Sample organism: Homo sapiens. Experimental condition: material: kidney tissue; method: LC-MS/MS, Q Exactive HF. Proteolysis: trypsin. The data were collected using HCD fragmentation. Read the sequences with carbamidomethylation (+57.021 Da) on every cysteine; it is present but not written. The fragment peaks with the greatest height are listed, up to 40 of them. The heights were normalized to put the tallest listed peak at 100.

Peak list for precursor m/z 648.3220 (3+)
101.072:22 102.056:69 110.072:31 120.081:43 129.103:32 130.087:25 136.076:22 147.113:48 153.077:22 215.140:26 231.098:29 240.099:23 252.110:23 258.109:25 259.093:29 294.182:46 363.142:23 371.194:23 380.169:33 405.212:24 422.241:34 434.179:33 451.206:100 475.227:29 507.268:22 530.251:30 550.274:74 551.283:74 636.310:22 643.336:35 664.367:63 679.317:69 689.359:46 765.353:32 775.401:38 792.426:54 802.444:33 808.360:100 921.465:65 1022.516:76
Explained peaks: imm Q (101.072), imm E (102.056), imm H (110.072), imm F (120.081), y1-H2O (129.103), y1-NH3 (130.087), y1 (147.113), a1 (153.077), LT internal (215.140), TE internal (231.098), EQ-H2O internal (240.099), b2 (252.110), EQ internal (258.109), EE internal (259.093), y2 (294.182), b3-NH3 (363.142), EQL internal (371.194), b3 (380.169), y3-NH3 (405.212), y3 (422.241), b4-NH3 (434.179), b4 (451.206), b5 (550.274), y4 (551.283), y5 (664.367), b6 (679.317), y6-NH3 (775.401), y6 (792.426), b7 (808.360), y7 (921.465), y8 (1022.516)
Match: (+43.01)-HAQAVEELTEQLEQFK [99%]
Modified residues: carbamylation on the N-terminus; Calculated monoisotopic mass: 1941.9432 Da; Error: +0.5 ppm; Matched intensity: 83%; Bond coverage: 14 of 15; From protein: Myosin-11 (MYH11, P35749); Position in protein: 1201-1216; Protein's organism: Homo sapiens; Precursor neutral mass: 1941.944 Da